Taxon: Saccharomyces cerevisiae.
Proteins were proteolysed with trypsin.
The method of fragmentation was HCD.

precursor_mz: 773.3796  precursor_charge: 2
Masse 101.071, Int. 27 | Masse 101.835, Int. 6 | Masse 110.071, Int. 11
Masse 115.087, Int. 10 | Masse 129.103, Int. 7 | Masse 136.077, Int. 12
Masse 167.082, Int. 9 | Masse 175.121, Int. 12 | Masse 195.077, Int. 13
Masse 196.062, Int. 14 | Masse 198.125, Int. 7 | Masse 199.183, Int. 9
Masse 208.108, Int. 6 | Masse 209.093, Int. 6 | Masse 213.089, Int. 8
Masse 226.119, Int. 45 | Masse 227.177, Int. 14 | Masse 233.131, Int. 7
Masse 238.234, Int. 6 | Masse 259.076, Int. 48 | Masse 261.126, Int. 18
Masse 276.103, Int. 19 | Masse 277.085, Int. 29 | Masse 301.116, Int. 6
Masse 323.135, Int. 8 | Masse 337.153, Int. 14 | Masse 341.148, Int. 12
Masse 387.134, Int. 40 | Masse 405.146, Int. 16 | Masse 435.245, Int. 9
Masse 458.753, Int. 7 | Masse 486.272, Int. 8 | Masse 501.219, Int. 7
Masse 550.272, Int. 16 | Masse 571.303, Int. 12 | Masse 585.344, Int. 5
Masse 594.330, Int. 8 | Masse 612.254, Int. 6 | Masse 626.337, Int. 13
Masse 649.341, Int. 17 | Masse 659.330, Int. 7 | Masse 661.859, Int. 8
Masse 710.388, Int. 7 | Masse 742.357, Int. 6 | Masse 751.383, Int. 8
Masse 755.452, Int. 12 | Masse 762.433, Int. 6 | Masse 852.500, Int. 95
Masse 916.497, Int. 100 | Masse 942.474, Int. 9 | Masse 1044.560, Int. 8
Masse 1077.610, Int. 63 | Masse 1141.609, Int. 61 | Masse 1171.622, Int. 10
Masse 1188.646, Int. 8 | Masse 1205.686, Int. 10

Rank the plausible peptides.
EM(ox)QPQPGLVDIM(ox)R, 99%

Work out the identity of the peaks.
  916.497 y8
  852.500 y8-CH4SO
  1077.610 y10-CH4SO
  1141.609 y10
  259.076 b2-H2O
  226.119 internal-QP
  387.134 b3-H2O
  277.085 b2
  101.071 imm Q
  276.103 internal-M(ox)Q
  649.341 y5
  405.146 b3
  550.272 y4
  626.337 y11-H2O^2
  755.452 y7-CH4SO
  175.121 y1
  341.148 b3-CH4SO
  571.303 y10^2
  435.245 y3
  1044.560 y9
  486.272 y4-CH4SO
  213.089 b2-CH4SO
  458.753 y8^2
  501.219 internal-M(ox)QPQ
  198.125 internal-QP-CO
  762.433 y6
  612.254 b5-H2O
  585.344 y5-CH4SO

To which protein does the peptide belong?
Uncharacterized hydrolase YOR131C (YOR131C, Q12486), residues 78 to 90.

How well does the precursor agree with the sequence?
A theoretical m/z of 773.3736 puts the error at +7.7 ppm.